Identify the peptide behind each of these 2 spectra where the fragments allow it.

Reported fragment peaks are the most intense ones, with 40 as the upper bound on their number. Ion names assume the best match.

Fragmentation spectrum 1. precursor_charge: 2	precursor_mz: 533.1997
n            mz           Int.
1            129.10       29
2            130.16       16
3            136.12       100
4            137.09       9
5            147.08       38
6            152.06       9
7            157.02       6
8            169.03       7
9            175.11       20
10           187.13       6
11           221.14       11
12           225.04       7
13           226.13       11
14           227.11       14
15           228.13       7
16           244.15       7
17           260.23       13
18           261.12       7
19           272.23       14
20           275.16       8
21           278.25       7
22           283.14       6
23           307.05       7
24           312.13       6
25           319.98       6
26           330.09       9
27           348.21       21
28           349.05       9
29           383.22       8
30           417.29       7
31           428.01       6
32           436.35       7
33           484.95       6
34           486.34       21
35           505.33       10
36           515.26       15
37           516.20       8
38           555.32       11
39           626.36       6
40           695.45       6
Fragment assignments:
| m/z | ion |
|---|---|
| 260.23 | y2 +LK |
| 486.34 | y4 +PE |
| 175.11 | b2 +SS |
| 129.10 | y1-18 |
| 555.32 | y5-98 |
| 278.25 | y5-98^2 |
| 626.36 | y6-98 |
| 157.02 | b2-18 |
| 244.15 | b3-98 |
| 147.08 | y1 or a2 |
Best candidate: SSS[Phospho]AS[Phospho]PELK 0.70 or S[Phospho]SSAS[Phospho]PELK 0.15 or SS[Phospho]SAS[Phospho]PELK 0.15
Same sequence; the site is what is uncertain.
Protein's organism: Mus musculus
Precursor neutral mass: 1064.385 Da

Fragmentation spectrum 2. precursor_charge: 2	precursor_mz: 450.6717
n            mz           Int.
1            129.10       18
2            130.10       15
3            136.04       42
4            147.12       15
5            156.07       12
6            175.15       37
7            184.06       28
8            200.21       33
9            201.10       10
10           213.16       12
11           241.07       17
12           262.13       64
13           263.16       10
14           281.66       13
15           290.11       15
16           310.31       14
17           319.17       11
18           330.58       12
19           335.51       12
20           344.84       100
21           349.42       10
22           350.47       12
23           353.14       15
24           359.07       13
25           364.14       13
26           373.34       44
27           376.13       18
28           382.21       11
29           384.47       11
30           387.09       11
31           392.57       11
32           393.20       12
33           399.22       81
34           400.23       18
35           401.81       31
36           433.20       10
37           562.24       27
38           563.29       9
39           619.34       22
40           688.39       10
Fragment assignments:
| m/z | ion |
|---|---|
| 175.15 | y1 +R |
| 262.13 | y2 +S |
| 399.22 | y3 +H |
| 562.24 | y4 +Y |
| 281.66 | y4^2 |
| 619.34 | y5 +G |
| 310.31 | y5^2 |
| 382.21 | y3-17 |
| 688.39 | y6-98 |
| 344.84 | y6-98^2 |
| 373.34 | y7-98^2 |
| 184.06 | b3-98 |
| 241.07 | b4-98 |
| 401.81 | p-98^2 |
| 136.04 | immonium Y |
| 400.23 | y3+i |
| 563.29 | y4+i |
Best candidate: GGS[Phospho]GYHSR 0.99
Modified residues: phosphorylation on S3
Monoisotopic mass: 899.3287 Da
Protein's organism: Mus musculus
Precursor neutral mass: 899.329 Da
Residues whose order the peaks leave open: G1-S3

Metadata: The sample derives from Mus musculus. Instrument | Orbitrap Fusion Lumos. The fragment scans are low resolution (about ±0.5 m/z).